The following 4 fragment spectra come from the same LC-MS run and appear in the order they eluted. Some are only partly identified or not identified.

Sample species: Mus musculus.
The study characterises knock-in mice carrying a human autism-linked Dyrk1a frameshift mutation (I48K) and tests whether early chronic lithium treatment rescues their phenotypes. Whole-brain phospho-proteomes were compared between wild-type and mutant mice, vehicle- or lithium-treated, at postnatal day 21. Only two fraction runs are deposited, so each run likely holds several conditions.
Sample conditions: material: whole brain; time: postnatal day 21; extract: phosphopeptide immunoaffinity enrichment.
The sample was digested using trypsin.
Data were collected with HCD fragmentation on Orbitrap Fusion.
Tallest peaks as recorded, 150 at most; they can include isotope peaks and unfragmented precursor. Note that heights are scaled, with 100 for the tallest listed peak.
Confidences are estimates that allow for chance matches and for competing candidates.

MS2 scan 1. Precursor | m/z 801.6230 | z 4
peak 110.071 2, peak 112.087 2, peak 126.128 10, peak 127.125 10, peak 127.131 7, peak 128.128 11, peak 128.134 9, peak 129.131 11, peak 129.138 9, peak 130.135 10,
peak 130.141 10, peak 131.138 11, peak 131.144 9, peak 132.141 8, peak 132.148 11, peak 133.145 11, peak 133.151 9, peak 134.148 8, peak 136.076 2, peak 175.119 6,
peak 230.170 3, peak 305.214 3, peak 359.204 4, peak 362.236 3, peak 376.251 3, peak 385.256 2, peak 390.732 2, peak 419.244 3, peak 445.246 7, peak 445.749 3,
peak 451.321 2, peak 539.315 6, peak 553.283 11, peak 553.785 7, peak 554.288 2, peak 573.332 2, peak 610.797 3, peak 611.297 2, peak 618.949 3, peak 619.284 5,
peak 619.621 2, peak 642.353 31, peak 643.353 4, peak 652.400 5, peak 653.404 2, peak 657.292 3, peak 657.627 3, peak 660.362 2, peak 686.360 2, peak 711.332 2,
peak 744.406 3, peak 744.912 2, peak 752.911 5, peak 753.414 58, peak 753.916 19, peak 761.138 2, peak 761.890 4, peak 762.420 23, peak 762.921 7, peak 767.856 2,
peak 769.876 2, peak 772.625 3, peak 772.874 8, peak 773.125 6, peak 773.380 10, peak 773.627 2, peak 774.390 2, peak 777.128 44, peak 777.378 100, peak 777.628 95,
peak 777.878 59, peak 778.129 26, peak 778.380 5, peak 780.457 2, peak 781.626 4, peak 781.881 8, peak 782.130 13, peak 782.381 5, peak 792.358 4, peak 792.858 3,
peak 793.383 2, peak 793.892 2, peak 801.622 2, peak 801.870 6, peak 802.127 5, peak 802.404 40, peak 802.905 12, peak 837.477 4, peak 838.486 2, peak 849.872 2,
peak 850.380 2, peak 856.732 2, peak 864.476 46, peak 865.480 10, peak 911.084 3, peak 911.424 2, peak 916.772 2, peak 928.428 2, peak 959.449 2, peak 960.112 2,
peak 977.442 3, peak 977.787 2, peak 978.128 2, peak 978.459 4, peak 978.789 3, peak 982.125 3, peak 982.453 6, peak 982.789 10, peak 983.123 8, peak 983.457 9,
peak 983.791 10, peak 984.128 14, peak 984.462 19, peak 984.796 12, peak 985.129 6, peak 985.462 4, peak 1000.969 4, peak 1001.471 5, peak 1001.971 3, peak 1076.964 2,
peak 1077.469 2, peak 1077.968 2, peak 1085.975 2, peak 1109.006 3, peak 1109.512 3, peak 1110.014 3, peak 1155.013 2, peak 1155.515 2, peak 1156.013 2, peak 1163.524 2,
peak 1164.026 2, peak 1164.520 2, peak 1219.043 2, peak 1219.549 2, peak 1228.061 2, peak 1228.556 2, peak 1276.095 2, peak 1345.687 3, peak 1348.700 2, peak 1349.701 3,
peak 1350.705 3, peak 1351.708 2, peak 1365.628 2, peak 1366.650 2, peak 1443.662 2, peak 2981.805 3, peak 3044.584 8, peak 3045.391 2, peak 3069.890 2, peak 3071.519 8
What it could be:
* [TMTpro]-AYLQGVAEDRDYMS[Phospho]DSEVSSTRPSR: high
Peak identities:
* 112.09 = R-NH3 immonium
* 126.13 = reporter ion
* 127.13 = reporter ion
* 127.13 = reporter ion
* 128.13 = reporter ion
* 128.13 = reporter ion
* 129.13 = reporter ion
* 129.14 = reporter ion
* 130.14 = reporter ion
* 130.14 = reporter ion
* 131.14 = reporter ion
* 131.14 = reporter ion
* 132.14 = reporter ion
* 132.15 = reporter ion
* 133.15 = reporter ion
* 133.15 = reporter ion
* 134.15 = reporter ion
* 136.08 = Y immonium
* 175.12 = y1
* 305.21 = cleaved tag
* 359.20 = y3
* 376.25 = b1
* 445.25 = y8(2+)
* 445.75 = y8(2+)+i
* 539.32 = b2
* 553.28 = y10(2+)
* 553.79 = y10(2+)+i
* 554.29 = y10(2+)+2i
* 610.80 = y11(2+)
* 611.30 = y11(2+)+i
* 652.40 = b3
* 653.40 = b3+i
* 686.36 = y6-NH3
* 761.89 = b11(2+)
* 777.13 = precursor-H3PO4(4+)
* 777.38 = precursor-H3PO4(4+)+i
* 777.63 = precursor-H3PO4(4+)+2i
* 777.88 = precursor-H3PO4(4+)+3i
* 780.46 = b4
* 792.36 = y14-H3PO4(2+)
* 792.86 = y14-H3PO4(2+)+i
* 801.62 = precursor(4+)
* 837.48 = b5
* 838.49 = b5+i
* 849.87 = y15-H3PO4(2+)
* 850.38 = y15-H3PO4(2+)+i
* 1000.97 = b15-H3PO4(2+)
* 1001.47 = b15-H3PO4(2+)+i
* 1001.97 = b15-H3PO4(2+)+2i
* 1109.01 = b17-H3PO4(2+)
* 1109.51 = b17-H3PO4(2+)+i
* 1110.01 = b17-H3PO4(2+)+2i
* 1163.52 = y21-H3PO4(2+)
* 1164.03 = y21-H3PO4(2+)+i
* 1164.52 = y21-H3PO4(2+)+2i
* 1365.63 = y24-H3PO4(2+)

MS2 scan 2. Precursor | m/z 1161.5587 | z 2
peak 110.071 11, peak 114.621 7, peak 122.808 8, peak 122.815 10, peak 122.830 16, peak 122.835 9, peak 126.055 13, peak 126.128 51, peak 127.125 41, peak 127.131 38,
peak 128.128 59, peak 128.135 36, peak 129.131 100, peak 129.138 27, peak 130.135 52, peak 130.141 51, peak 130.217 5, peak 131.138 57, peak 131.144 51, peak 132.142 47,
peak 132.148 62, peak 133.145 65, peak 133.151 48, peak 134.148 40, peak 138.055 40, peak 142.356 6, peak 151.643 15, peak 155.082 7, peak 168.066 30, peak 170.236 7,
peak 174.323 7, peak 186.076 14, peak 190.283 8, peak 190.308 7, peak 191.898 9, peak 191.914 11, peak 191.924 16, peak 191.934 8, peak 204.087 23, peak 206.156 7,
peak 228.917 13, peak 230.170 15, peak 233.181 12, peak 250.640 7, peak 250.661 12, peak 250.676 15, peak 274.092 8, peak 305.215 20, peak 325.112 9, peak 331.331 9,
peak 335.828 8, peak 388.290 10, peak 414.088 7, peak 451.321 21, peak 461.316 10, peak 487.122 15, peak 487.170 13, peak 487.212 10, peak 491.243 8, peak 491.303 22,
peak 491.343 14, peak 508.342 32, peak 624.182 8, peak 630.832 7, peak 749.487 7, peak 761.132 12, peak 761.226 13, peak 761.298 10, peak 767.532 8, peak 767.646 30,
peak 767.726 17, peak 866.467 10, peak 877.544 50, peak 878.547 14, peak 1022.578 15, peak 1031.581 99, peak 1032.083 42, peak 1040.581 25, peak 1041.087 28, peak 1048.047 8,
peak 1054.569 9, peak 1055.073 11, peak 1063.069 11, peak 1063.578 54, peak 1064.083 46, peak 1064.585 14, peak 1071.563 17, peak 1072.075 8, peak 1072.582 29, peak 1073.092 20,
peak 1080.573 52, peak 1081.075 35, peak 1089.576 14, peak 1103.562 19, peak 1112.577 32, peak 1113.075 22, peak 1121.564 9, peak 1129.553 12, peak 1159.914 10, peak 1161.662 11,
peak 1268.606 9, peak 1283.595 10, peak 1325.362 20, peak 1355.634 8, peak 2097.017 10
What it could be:
* [TMTpro]-RS[Phospho]SSS[Phospho]TM[Oxidation]LDGAGALGK[TMTpro]: very low
* [TMTpro]-RS[Phospho]S[Phospho]SSTM[Oxidation]LDGAGALGK[TMTpro]: very low
* [TMTpro]-RSS[Phospho]SS[Phospho]TM[Oxidation]LDGAGALGK[TMTpro]: very low
* [TMTpro]-RSSS[Phospho]S[Phospho]TM[Oxidation]LDGAGALGK[TMTpro]: very low
Peak identities for the first candidate:
* 126.13 = reporter ion
* 127.13 = reporter ion
* 127.13 = reporter ion
* 128.13 = reporter ion
* 128.14 = reporter ion
* 129.13 = reporter ion
* 129.14 = reporter ion
* 130.14 = reporter ion
* 130.14 = reporter ion
* 131.14 = reporter ion
* 131.14 = reporter ion
* 132.14 = reporter ion
* 132.15 = reporter ion
* 133.15 = reporter ion
* 133.15 = reporter ion
* 134.15 = reporter ion
* 305.22 = cleaved tag
* 451.32 = y1
* 461.32 = b1
* 508.34 = y2
* 749.49 = y5
* 877.54 = y7
* 878.55 = y7+i
* 1112.58 = precursor-H3PO4(2+)
* 1113.08 = precursor-H3PO4(2+)+i
* 1129.55 = precursor-CH4SO(2+)

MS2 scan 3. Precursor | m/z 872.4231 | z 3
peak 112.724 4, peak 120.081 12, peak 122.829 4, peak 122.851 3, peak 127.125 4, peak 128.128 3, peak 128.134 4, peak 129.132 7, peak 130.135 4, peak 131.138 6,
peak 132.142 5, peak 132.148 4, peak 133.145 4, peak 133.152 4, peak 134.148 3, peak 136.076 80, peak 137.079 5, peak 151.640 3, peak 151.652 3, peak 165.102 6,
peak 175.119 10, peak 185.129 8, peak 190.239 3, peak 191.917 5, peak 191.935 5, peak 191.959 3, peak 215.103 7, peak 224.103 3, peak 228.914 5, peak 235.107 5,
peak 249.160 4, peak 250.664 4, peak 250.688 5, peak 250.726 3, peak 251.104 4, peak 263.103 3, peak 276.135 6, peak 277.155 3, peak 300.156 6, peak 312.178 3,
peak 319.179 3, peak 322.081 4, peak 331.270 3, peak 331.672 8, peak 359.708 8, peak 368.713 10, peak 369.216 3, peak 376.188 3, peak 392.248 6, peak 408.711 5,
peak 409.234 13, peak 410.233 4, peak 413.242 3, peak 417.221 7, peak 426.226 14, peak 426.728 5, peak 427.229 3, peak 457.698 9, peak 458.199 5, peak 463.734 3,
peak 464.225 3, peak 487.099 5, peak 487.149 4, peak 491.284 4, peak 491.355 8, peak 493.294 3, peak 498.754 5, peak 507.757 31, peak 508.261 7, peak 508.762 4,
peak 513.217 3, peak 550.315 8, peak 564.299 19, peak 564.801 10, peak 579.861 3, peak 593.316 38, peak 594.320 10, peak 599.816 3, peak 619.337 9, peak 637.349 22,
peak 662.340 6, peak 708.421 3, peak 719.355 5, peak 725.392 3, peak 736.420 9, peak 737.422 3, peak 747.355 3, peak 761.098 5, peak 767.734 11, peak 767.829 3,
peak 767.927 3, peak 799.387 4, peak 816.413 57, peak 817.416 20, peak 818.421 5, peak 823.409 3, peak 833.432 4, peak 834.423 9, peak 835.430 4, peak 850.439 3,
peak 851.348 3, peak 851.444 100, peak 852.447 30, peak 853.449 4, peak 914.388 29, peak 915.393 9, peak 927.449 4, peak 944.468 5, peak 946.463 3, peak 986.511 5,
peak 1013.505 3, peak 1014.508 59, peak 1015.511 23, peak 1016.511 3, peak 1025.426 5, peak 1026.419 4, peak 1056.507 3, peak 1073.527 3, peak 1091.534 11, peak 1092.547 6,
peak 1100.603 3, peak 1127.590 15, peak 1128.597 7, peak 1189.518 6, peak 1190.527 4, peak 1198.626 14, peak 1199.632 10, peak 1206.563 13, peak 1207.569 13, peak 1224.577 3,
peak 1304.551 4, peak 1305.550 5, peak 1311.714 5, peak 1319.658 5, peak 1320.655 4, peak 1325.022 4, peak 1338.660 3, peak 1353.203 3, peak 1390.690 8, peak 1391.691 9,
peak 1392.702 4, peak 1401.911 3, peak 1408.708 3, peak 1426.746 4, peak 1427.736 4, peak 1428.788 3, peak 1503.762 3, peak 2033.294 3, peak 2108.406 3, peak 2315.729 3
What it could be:
* [TMTpro]-STGSVDYLALDFQPGS[Phospho]PSPHR: high
Peak identities:
* 120.08 = F immonium
* 127.13 = reporter ion
* 128.13 = reporter ion
* 128.13 = reporter ion
* 129.13 = reporter ion
* 130.14 = reporter ion
* 131.14 = reporter ion
* 132.14 = reporter ion
* 132.15 = reporter ion
* 133.15 = reporter ion
* 133.15 = reporter ion
* 134.15 = reporter ion
* 136.08 = Y immonium
* 137.08 = Y immonium+i
* 175.12 = y1
* 185.13 = internal-LA
* 215.10 = internal-VD
* 235.11 = internal-DF-CO
* 249.16 = internal-YL-CO
* 263.10 = internal-DF
* 276.14 = internal-FQ
* 277.16 = internal-YL
* 300.16 = internal-ALD
* 312.18 = y2
* 322.08 = internal-PGS[Phospho]
* 331.67 = y6-H3PO4(2+)
* 376.19 = internal-LDF
* 392.25 = b1
* 408.71 = y8-H3PO4(2+)
* 409.23 = y3
* 413.24 = internal-LALD
* 457.70 = y8(2+)
* 458.20 = y8(2+)+i
* 493.29 = b2
* 513.22 = y9-NH3(2+)
* 550.32 = b3
* 593.32 = y5
* 594.32 = y5+i
* 619.34 = b4-H2O
* 637.35 = b4
* 662.34 = y6-H3PO4
* 708.42 = a5
* 719.36 = y7-H3PO4
* 736.42 = b5
* 737.42 = b5+i
* 816.41 = y8-H3PO4
* 817.42 = y8-H3PO4+i
* 818.42 = y8-H3PO4+2i
* 833.43 = b6-H2O
* 851.44 = b6
* 852.45 = b6+i
* 853.45 = b6+2i
* 914.39 = y8
* 915.39 = y8+i
* 944.47 = y9-H3PO4
* 986.51 = a7
* 1014.51 = b7
* 1015.51 = b7+i
* 1016.51 = b7+2i
* 1025.43 = y9-NH3
* 1091.53 = y10-H3PO4
* 1092.55 = y10-H3PO4+i
* 1127.59 = b8
* 1128.60 = b8+i
* 1189.52 = y10
* 1190.53 = y10+i
* 1198.63 = b9
* 1199.63 = b9+i
* 1206.56 = y11-H3PO4
* 1207.57 = y11-H3PO4+i
* 1304.55 = y11
* 1305.55 = y11+i
* 1311.71 = b10
* 1319.66 = y12-H3PO4
* 1320.66 = y12-H3PO4+i
* 1390.69 = y13-H3PO4
* 1391.69 = y13-H3PO4+i
* 1392.70 = y13-H3PO4+2i
* 1426.75 = b11
* 1503.76 = y14-H3PO4

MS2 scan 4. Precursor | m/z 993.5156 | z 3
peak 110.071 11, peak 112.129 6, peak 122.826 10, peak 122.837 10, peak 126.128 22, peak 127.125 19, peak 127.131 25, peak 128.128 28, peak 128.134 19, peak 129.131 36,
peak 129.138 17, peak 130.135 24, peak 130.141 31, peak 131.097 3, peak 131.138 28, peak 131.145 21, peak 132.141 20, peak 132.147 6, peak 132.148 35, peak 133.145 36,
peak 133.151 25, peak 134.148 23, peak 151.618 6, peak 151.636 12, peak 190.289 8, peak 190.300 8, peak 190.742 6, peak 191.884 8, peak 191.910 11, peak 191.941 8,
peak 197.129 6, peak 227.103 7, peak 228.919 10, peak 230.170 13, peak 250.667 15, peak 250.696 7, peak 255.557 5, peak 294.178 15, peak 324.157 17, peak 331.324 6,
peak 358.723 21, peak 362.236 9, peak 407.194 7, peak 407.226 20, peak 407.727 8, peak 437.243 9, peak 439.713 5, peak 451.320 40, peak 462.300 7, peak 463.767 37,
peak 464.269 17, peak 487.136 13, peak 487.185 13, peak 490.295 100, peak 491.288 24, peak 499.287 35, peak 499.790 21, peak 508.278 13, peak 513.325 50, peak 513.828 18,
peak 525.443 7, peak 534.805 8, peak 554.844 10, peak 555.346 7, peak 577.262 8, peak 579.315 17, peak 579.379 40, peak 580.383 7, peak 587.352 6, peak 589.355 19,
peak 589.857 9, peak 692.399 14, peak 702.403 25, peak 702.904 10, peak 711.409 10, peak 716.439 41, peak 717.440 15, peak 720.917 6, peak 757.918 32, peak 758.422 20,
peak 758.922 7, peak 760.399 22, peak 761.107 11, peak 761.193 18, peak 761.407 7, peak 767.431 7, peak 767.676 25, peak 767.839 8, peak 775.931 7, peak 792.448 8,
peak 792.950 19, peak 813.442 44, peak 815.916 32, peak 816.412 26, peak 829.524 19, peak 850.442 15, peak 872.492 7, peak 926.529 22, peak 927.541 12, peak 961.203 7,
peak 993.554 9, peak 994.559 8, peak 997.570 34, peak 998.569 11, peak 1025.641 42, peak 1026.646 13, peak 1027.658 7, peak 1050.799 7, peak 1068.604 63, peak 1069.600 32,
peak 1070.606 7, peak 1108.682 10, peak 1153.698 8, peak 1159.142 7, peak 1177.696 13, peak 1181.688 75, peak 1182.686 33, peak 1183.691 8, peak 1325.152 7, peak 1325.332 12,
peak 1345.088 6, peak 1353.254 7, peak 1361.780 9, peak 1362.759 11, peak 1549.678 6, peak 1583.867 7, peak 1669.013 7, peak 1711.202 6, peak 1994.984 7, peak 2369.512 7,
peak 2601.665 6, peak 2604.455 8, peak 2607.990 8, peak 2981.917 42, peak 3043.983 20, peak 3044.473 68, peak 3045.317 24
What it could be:
* [TMTpro]-GQPPELAALPT[Phospho]PEST[Phospho]PVLHQK[TMTpro]: fairly high
Peak identities:
* 110.07 = H immonium
* 126.13 = reporter ion
* 127.13 = reporter ion
* 127.13 = reporter ion
* 128.13 = reporter ion
* 128.13 = reporter ion
* 129.13 = reporter ion
* 129.14 = reporter ion
* 130.14 = reporter ion
* 130.14 = reporter ion
* 131.14 = reporter ion
* 131.15 = reporter ion
* 132.14 = reporter ion
* 132.15 = reporter ion
* 132.15 = reporter ion
* 133.15 = reporter ion
* 133.15 = reporter ion
* 134.15 = reporter ion
* 197.13 = internal-PV
* 227.10 = internal-PE
* 324.16 = internal-PPE
* 358.72 = y3(2+)
* 362.24 = b1
* 437.24 = internal-PPEL
* 451.32 = y1
* 462.30 = a2
* 490.30 = b2
* 508.28 = internal-PPELA
* 513.33 = y6(2+)
* 513.83 = y6(2+)+i
* 554.84 = y7-H3PO4(2+)
* 555.35 = y7-H3PO4(2+)+i
* 579.32 = internal-PPELAA
* 579.38 = y2
* 580.38 = y2+i
* 587.35 = b3
* 711.41 = y10-H3PO4(2+)
* 716.44 = y3
* 717.44 = y3+i
* 760.40 = y10(2+)
* 813.44 = b5
* 829.52 = y4
* 850.44 = y12-H3PO4(2+)
* 926.53 = b6
* 997.57 = b7
* 998.57 = b7+i
* 1025.64 = y6
* 1026.65 = y6+i
* 1027.66 = y6+2i
* 1068.60 = b8
* 1069.60 = b8+i
* 1070.61 = b8+2i
* 1108.68 = y7-H3PO4
* 1153.70 = a9
* 1181.69 = b9
* 1182.69 = b9+i
* 1183.69 = b9+2i
* 1361.78 = b11-H3PO4